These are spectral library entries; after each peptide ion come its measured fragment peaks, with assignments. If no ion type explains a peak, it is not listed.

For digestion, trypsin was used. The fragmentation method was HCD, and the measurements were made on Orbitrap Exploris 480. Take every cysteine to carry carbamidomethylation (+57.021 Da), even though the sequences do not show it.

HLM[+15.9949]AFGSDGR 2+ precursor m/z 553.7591
110.071, int 1.000 = Imm-H
112.087, int 0.115 = Imm-R-NH3
120.081, int 0.103 = Imm-F
175.119, int 0.512 = y1
223.155, int 0.727 = a2
232.140, int 0.554 = y2
251.150, int 0.801 = b2
469.228, int 0.086 = b4
491.225, int 0.121 = y5
521.756, int 0.479 = p-CH4SO 2+
544.750, int 0.217 = p-H2O 2+
638.291, int 0.144 = y6
709.324, int 0.321 = y7
792.363, int 0.641 = y8-CH4SO
856.363, int 0.503 = y8
857.355, int 0.213 = b8-H2O
875.373, int 0.130 = b8
905.444, int 0.328 = y9-CH4SO
969.450, int 0.192 = y9
Certainty: 0.99

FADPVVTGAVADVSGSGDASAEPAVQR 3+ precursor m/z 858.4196
120.080, int 0.326 = Imm-F
175.119, int 0.229 = y1
285.670, int 0.122 = y5 2+
286.138, int 0.111 = int(VAD)
296.195, int 0.129 = int(PVV)
303.176, int 0.170 = y2
334.138, int 0.173 = b3
530.259, int 0.153 = b5
570.336, int 1.000 = y5
629.329, int 0.426 = b6
699.376, int 0.374 = y6
730.372, int 0.129 = b7
770.412, int 0.413 = y7
849.392, int 0.116 = y18-H2O 2+
928.475, int 0.212 = y9
957.498, int 0.221 = b10
1025.510, int 0.191 = y10-H2O
1043.515, int 0.150 = y10
1100.522, int 0.247 = y11
1143.577, int 0.142 = b12
1187.544, int 0.170 = y12
1244.603, int 0.186 = y13
1331.625, int 0.209 = y14
Certainty: 0.99

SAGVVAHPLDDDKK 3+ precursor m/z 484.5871
110.071, int 0.176 = Imm-H
129.102, int 0.350 = y1-H2O
130.087, int 0.042 = y1-NH3
131.082, int 1.000 = a2
143.118, int 0.035 = int(VA-CO)
147.113, int 0.138 = y1
157.097, int 0.047 = int(GV)
159.077, int 0.452 = b2
171.113, int 0.022 = int(VA)
181.108, int 0.025 = int(AH-CO)
198.088, int 0.022 = b3-H2O
209.103, int 0.066 = int(AH)
211.145, int 0.024 = int(PL)
216.098, int 0.162 = b3
256.166, int 0.106 = int(GVV)
275.208, int 0.186 = y2
287.174, int 0.064 = a4
308.172, int 0.109 = int(VAH)
315.167, int 0.030 = b4
327.203, int 0.031 = int(AGVV)
390.233, int 0.055 = y3
415.716, int 0.022 = y7 2+
475.242, int 0.024 = y8-H2O 2+
505.264, int 0.044 = y4
519.766, int 0.039 = y9 2+
556.225, int 0.057 = int(PLDDD)
560.299, int 0.022 = y10-H2O 2+
569.298, int 0.109 = y10 2+
618.832, int 0.021 = y11 2+
619.335, int 0.024 = y11 2+ isotope
638.335, int 0.024 = y12-H2O 2+
647.344, int 0.284 = y12 2+
682.865, int 0.025 = y13 2+
684.318, int 0.041 = int(PLDDDK)
733.370, int 0.042 = y6
812.416, int 0.046 = y7-H2O
830.426, int 0.492 = y7
967.485, int 0.083 = y8
1038.514, int 0.070 = y9
Certainty: 0.99